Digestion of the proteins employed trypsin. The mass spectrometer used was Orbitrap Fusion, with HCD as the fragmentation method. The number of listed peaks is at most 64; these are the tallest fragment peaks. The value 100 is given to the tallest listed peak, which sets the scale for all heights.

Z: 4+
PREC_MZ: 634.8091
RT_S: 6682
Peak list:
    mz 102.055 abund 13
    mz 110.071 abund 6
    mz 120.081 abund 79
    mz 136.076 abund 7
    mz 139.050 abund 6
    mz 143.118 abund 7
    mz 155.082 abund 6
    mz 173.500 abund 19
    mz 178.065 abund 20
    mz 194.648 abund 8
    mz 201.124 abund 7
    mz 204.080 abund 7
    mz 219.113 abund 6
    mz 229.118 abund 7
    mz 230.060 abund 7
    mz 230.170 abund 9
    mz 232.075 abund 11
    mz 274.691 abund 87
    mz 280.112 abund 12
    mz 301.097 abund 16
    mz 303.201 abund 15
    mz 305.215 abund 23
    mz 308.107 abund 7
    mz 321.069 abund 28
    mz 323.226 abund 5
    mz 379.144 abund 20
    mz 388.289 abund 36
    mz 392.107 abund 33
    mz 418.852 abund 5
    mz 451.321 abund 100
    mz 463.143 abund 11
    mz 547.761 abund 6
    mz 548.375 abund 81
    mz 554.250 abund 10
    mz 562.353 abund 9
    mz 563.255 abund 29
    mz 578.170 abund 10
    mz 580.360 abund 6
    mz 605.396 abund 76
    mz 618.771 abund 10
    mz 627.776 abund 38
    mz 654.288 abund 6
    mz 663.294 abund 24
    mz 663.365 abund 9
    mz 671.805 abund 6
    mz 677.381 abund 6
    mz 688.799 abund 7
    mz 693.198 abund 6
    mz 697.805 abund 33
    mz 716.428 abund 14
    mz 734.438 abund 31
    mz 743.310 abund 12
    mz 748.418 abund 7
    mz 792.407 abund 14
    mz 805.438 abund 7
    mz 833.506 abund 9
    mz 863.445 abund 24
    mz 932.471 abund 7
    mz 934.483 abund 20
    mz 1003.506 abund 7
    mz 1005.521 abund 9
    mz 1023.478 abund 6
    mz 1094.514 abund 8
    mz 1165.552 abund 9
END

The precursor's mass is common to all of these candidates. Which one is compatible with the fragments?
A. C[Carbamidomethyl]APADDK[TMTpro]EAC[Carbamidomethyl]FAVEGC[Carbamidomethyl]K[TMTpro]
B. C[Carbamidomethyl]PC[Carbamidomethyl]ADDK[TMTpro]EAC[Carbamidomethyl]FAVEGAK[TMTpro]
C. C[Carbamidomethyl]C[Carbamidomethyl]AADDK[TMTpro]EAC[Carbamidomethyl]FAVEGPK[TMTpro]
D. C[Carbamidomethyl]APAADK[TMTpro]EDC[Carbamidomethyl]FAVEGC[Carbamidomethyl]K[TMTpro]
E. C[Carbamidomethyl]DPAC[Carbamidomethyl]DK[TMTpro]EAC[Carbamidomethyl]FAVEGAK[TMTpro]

Pick C, C[Carbamidomethyl]C[Carbamidomethyl]AADDK[TMTpro]EAC[Carbamidomethyl]FAVEGPK[TMTpro]. Matches among the b and y ions: 2 for A, 1 for B, 16 for C, 2 for D and 1 for E.

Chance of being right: 0.99
Ion assignments:
mz,ion
102.055,imm. E
120.081,imm. F
155.082,GP internal
201.124,VE-CO internal
204.080,C[Carbamidomethyl]A-CO internal
219.113,FA internal
229.118,VE internal
232.075,C[Carbamidomethyl]A internal
274.691,y2²⁺
280.112,C[Carbamidomethyl]F-CO internal
303.201,y3²⁺
305.215,whole tag
308.107,C[Carbamidomethyl]F internal
321.069,b2
379.144,AC[Carbamidomethyl]F internal
392.107,b3
451.321,y1
463.143,b4
548.375,y2
554.250,b7-H2O²⁺
562.353,K[TMTpro]E internal
563.255,b7²⁺
578.170,b5
605.396,y3
618.771,b8-H2O²⁺
627.776,b8²⁺
654.288,b9-H2O²⁺
663.294,b9²⁺
663.365,DDK[TMTpro] internal
677.381,DK[TMTpro]E internal
693.198,b6
716.428,y4-H2O
734.438,y4
743.310,b10²⁺
748.418,DK[TMTpro]EA internal
792.407,DDK[TMTpro]E internal
833.506,y5